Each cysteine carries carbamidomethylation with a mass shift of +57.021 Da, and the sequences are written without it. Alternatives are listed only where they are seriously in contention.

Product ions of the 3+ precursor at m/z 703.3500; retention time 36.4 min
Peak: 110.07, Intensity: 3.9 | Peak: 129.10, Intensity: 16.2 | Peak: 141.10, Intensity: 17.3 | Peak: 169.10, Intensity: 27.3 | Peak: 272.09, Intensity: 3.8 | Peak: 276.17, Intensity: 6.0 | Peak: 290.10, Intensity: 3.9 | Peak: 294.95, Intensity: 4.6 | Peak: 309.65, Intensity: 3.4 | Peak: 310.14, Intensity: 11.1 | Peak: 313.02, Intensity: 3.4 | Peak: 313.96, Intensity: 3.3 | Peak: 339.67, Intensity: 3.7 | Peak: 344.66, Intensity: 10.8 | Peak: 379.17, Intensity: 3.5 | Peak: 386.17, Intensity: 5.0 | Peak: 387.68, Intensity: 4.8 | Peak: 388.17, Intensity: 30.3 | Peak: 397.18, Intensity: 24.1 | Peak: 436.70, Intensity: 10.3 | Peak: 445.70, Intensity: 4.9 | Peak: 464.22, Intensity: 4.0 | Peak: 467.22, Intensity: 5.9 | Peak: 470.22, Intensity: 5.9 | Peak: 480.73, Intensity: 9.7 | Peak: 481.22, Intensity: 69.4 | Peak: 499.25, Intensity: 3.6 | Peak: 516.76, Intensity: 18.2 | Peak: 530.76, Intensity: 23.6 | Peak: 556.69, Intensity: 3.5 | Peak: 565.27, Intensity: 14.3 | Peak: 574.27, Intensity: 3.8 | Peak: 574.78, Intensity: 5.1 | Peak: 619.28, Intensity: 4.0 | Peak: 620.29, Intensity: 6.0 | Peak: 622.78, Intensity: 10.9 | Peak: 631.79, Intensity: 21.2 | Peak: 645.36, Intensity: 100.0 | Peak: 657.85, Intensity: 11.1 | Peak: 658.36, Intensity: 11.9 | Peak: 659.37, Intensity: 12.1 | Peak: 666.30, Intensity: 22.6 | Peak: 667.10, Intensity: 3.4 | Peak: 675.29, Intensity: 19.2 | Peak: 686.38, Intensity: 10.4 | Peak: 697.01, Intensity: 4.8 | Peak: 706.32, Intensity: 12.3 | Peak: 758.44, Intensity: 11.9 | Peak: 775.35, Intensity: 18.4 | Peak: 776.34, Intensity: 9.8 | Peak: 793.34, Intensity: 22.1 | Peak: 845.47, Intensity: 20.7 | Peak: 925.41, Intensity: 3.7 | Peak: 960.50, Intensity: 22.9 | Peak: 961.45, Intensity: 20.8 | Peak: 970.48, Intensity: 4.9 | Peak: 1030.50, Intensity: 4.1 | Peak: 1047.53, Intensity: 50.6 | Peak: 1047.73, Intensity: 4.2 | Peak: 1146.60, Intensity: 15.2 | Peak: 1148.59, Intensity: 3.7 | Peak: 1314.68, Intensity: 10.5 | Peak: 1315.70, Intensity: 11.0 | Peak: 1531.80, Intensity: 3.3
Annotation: y6 (645.36) | y10 (1047.53) | y9 (960.50) | y8 (845.47) | y1-H2O (129.10) | y11 (1146.60) | y7 (758.44) | y13++ (657.85) | y13 (1314.68) | b8-H2O (776.34) | b6 (620.29) | internal-PAVSD (470.22) | b12++ (574.78) | internal-PSNS (386.17) | y10-NH3 (1030.50) | imm(H) (110.07) | internal-SDS (290.10) | internal-SDS-H2O (272.09) | internal-PSNSL (499.25)
Proposed peptides:
1. [Acetyl]-AGPSQHSSPAVSDSLPSNSLK (0.90)
PTMs: acetylation on the N-terminus; Molecular formula: C88H142N26O34; Theoretical neutral mass: 2107.0182 Da; Precursor mass error: +4.7 ppm; Matched intensity: 36%; Bonds covered: 8 of 20; Observed mass: 2107.028 Da

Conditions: Sample organism: Homo sapiens. Digestion: trypsin. Fragmentation by HCD.